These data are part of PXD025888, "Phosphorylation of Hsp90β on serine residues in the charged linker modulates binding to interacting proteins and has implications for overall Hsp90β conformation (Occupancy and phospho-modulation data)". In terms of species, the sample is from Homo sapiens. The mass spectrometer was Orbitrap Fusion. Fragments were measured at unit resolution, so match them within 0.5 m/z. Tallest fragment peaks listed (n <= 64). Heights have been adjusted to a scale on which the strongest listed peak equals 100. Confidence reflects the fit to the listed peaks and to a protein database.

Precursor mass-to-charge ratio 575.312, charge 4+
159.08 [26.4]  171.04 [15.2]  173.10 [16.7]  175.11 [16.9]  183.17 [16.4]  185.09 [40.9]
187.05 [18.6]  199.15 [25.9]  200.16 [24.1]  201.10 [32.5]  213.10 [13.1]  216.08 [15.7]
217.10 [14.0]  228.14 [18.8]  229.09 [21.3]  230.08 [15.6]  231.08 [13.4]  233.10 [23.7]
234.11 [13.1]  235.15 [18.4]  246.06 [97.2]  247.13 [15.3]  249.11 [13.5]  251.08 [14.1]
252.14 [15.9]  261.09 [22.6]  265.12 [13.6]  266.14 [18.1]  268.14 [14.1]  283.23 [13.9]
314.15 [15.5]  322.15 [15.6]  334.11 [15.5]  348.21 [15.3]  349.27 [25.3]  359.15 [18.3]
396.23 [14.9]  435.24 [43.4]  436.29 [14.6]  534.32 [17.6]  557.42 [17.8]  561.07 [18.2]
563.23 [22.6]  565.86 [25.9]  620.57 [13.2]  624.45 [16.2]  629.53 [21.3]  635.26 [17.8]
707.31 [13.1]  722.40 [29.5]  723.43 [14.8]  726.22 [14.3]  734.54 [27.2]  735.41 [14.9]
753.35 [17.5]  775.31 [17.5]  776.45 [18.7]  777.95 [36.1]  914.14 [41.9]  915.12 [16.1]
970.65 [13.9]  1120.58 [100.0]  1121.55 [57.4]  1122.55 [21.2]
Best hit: MNILGSQSPLHPSTLSTVIHR(+10.01)
ID confidence: 0.99
Modifications: a heavy SILAC label on R21
Formula: C93[13C]6H166N26[15N]4O30S
Matched intensity: 45%
Observed mass: 2297.219 Da
Residues whose order the peaks leave open: M1-N2, G5-Q7, P9-H11, P12-L15
Peak identities: y(10) at 1120.58; b(2) at 246.06; y(10) isotope at 1121.55; y(3) at 435.24; y(17)++ at 914.14; y(1) at 185.09; y(14)++ at 777.95; y(6) at 722.40; y(13)++ at 734.54; b(2)-NH3 at 229.09; y(11)++ or b(12)-H2O++ at 629.53; b(3) at 359.15; y(10)++ at 561.07; y(5) at 635.26; y(4) at 534.32; y(2) at 322.15; y(6) isotope at 723.43; y(3) isotope at 436.29; y(18)++ at 970.65